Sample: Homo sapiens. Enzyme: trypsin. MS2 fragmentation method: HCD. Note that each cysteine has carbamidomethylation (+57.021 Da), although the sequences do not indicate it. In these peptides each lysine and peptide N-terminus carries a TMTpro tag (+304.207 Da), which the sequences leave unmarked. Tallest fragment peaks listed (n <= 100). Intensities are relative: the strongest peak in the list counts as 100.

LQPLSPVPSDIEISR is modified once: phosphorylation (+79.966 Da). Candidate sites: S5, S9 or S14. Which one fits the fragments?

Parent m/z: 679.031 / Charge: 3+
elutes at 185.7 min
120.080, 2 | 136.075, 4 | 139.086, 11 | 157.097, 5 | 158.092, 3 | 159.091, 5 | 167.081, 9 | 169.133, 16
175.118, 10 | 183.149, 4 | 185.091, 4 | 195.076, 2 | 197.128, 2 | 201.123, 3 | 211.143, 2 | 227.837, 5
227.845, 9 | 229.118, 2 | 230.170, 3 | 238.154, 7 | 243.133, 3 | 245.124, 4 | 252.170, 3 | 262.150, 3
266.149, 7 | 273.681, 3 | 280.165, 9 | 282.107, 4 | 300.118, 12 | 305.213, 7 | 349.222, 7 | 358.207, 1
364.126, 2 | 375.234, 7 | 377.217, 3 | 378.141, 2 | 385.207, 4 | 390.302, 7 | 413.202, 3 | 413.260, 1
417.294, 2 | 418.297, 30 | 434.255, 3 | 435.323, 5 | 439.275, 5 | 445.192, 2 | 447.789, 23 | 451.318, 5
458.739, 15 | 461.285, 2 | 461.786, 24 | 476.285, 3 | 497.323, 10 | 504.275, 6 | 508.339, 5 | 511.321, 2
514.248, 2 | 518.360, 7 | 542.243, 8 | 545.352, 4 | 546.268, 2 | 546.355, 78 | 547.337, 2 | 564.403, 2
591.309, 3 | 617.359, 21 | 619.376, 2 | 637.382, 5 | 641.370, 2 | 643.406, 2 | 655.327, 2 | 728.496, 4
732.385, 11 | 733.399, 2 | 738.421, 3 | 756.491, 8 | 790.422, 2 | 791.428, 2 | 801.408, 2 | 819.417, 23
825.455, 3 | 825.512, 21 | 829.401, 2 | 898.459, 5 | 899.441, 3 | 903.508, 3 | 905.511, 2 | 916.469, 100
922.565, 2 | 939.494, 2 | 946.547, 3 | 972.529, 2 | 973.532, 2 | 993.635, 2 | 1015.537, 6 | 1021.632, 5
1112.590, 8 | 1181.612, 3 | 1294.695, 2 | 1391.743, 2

Take y8++ at 458.739, y7 at 819.417 and y8 at 916.469: this evidence fits S5 and not S9. Checked against y5 at 617.359, y7 at 819.417 and y8 at 916.469: S5 fits, no fit for S14. So it is S5: LQPLS[Phospho]PVPSDIEISR.

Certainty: 99%
Marked peaks: 175.118 -> y1 | 262.150 -> y2 | 375.234 -> y3 | 504.275 -> y4 | 617.359 -> y5 | 732.385 -> y6 | 819.417 -> y7 | 916.469 -> y8 | 458.739 -> y8++ | 1015.537 -> y9 | 1112.590 -> y10 | 418.297 -> b1 | 546.355 -> b2 | 643.406 -> b3 | 756.491 -> b4 | 158.092 -> y1-NH3 | 245.124 -> y2-NH3 | 358.207 -> y3-NH3 | 801.408 -> y7-H2O | 898.459 -> y8-H2O | 899.441 -> y8-NH3 | 1181.612 -> y11-H3PO4 | 591.309 -> y11-H3PO4++ | 1294.695 -> y12-H3PO4 | 1391.743 -> y13-H3PO4 | 825.512 -> b5-H3PO4 | 922.565 -> b6-H3PO4 | 1021.632 -> b7-H3PO4 | 390.302 -> a1 | 518.360 -> a2 | 728.496 -> a4 | 157.097 -> internal PS-CO | 167.081 -> internal PS-H2O | 169.133 -> internal PV-CO | 183.149 -> internal PL-CO | 185.091 -> internal PS | 197.128 -> internal PV | 201.123 -> internal IS | 211.143 -> internal PL | 229.118 -> internal DI | 243.133 -> internal IE | 282.107 -> internal PSD-H2O | 300.118 -> internal PSD | 364.126 -> internal S[Phospho]PV | 378.141 -> internal PLS[Phospho] | 413.202 -> internal PSDI | 445.192 -> internal SDIE | 542.243 -> internal PSDIE | 655.327 -> internal PSDIEI | 305.213 -> cleaved tag